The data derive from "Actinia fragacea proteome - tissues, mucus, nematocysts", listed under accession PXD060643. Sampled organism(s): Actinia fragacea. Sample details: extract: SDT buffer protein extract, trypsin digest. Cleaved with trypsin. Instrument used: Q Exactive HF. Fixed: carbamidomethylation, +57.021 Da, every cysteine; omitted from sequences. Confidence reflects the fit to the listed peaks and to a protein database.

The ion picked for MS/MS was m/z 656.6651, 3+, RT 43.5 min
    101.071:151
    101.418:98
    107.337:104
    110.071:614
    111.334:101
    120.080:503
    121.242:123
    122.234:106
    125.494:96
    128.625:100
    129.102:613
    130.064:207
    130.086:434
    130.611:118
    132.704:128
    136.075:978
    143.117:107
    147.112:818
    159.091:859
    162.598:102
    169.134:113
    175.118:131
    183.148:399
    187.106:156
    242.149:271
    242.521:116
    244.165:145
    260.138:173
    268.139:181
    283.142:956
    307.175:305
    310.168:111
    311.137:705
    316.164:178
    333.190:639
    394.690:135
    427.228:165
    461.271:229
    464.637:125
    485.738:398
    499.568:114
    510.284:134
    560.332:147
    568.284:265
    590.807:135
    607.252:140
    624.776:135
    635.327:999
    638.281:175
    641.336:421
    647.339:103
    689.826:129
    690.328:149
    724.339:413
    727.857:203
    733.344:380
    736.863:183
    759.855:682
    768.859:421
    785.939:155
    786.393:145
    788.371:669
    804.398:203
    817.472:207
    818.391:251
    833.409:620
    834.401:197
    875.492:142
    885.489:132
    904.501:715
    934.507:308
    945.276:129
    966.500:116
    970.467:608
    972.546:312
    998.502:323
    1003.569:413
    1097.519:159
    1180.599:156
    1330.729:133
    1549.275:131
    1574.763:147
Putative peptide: [Gln->pyro-Glu]-QRYPIM[Oxidation]PIHGEGSAVWK, 0.99
Formula: C90H134N24O24S | Monoisotopic mass: 1966.9724 Da | Precursor error: +0.6 ppm | Intensity explained: 55% | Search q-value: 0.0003 | Measured neutral mass: 1966.973 Da | Order taken from the database: Q1-R2, Y3-I5, P7-I8, G10-E11
Peak identities: 101.071 [Q immonium], 110.071 [H immonium], 129.102 [y1-H2O+], 130.086 [y1-NH3+], 136.075 [Y immonium], 147.112 [y1+], 159.091 [W immonium], 268.139 [b2+], 316.164 [y2-NH3+], 333.190 [y2+], 394.690 [b6++], 485.738 [y9++], 568.284 [b9++], 590.807 [y11++], 635.327 [prec-CH4SO+++], 641.336 [b5+], 647.339 [y6+], 689.826 [b12++], 690.328 [b12++ isotope], 724.339 [b13-H2O++], 733.344 [b13++], 759.855 [b14-H2O++], 768.859 [b14++], 788.371 [b6+], 818.391 [b15++], 833.409 [y8+], 934.507 [b8-CH4SO+], 970.467 [y9+], 998.502 [b8+], 1180.599 [y11+]